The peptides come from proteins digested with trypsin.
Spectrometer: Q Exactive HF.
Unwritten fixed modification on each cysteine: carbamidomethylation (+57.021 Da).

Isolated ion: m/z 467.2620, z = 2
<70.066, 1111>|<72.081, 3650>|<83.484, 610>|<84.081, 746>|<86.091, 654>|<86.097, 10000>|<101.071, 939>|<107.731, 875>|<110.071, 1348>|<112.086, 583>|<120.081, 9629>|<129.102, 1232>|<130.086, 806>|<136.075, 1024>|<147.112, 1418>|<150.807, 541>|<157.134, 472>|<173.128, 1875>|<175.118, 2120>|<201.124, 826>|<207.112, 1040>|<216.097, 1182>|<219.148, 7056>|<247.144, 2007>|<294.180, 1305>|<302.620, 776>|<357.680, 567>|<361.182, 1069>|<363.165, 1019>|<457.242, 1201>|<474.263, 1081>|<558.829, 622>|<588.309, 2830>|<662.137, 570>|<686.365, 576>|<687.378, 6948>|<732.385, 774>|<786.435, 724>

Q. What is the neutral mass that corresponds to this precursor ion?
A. 932.509 Da, obtained as 2 × (m/z − 1.00728).

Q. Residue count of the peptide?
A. A total of 8 residues.

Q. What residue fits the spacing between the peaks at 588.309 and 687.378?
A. Spacing 99.069 -> valine (V), residue mass 99.068.

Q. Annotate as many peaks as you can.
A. [(72.081, "immonium V"), (86.097, "immonium L/I"), (112.086, "immonium R-NH3"), (120.081, "immonium F"), (175.118, "y1"), (219.148, "a2"), (247.144, "b2"), (361.182, "y3"), (457.242, "y4-NH3"), (474.263, "y4"), (588.309, "y5"), (687.378, "y6"), (786.435, "y7")]

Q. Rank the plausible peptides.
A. FVVNLGER (prob. 99%)